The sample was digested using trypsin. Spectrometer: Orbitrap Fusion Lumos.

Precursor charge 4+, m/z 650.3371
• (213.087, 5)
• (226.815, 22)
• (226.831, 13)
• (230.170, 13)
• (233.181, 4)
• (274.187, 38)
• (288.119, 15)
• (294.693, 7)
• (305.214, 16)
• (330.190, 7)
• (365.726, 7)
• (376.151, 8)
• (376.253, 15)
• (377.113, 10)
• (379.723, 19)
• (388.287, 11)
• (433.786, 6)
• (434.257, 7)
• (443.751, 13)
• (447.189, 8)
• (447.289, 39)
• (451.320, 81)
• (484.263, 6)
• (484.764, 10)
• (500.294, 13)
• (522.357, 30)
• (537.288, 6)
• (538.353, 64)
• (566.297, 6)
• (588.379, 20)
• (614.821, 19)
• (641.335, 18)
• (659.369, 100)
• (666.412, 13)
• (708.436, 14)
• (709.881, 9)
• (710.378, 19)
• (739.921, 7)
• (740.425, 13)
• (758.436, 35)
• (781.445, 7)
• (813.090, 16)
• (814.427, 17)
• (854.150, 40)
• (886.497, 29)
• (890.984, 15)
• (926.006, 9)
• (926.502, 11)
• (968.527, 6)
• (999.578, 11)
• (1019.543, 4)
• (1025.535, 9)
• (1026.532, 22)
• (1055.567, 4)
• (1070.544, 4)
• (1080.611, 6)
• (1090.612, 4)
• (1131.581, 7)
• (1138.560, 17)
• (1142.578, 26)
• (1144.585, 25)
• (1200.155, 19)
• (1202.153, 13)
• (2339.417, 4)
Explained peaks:
305.214,whole tag
376.253,b_1+
377.113,int. M[Oxidation]ND
447.289,b_2+
451.320,y_1+
538.353,y_2+
659.369,b_4+
666.412,y_3+
740.425,b_5-H2O+
758.436,b_5+
781.445,y_4+
886.497,b_6+
999.578,b_7+
Candidate: [TMTpro]-AAPDVQLLM[Oxidation]NDSQNDQSK[TMTpro]
ID confidence: very high
PTMs: a TMTpro tag on the N-terminus, oxidation on M9 and a TMTpro tag on K18 | Elemental formula: C96[13C]14H182N26[15N]4O39S | Mass error: -2.3 ppm | Explained intensity: 40% | Bonds covered: 10 of 17 | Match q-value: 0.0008